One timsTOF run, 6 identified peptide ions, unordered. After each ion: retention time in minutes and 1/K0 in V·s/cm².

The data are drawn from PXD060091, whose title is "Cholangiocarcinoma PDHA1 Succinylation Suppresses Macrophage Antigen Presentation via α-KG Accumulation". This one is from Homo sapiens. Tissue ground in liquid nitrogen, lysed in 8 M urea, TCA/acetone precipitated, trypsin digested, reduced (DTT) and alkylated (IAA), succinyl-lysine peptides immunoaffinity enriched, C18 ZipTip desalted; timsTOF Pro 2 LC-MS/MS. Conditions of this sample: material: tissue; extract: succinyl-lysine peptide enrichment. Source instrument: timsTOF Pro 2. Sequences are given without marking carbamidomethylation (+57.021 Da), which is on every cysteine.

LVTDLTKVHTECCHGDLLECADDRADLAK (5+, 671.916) RT 29.0 min; 1/K0 = 0.947
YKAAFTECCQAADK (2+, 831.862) RT 11.1 min; 1/K0 = 1.048
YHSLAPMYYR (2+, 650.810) RT 21.3 min; 1/K0 = 0.944
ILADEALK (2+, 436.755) RT 19.2 min; 1/K0 = 0.791
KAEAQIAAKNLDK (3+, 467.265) RT 6.5 min; 1/K0 = 0.811
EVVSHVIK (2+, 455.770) RT 8.5 min; 1/K0 = 0.814